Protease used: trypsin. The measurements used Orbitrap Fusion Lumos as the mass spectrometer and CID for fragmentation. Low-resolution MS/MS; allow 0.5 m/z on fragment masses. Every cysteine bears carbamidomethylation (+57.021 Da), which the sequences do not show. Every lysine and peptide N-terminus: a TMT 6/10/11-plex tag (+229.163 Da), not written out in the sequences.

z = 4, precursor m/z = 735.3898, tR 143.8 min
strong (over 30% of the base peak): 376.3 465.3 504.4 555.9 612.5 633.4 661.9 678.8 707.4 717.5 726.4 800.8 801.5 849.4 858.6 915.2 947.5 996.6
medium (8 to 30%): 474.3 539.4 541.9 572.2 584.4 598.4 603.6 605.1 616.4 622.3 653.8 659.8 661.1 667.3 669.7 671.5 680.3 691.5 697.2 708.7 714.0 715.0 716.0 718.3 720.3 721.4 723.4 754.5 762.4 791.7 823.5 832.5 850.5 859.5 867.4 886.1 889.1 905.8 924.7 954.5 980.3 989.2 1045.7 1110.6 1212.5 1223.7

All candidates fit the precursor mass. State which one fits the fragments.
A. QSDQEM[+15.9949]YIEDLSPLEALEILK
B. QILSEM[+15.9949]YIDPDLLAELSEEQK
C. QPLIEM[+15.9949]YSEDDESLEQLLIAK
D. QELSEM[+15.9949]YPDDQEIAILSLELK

Best fit: B
Matching b and y ions: 4 for A, 14 for B, 3 for C and 4 for D.

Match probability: 99%
Annotated peaks: 376.3: y1, 504.4: y2, 584.4: b3, 616.4: y3-NH3, 633.4: y3, 671.5: b4, 762.4: y4, 800.8: y12^2, 823.5: b12-H2O^2, 832.5: b12^2 or y5-NH3, 849.4: y5, 850.5: y5 M+1, 858.6: y13^2, 889.1: b13^2, 915.2: y14^2, 924.7: b14^2, 947.5: b6, 989.2: b15^2, 996.6: y15^2, 1045.7: b16^2, 1110.6: b7, 1223.7: b8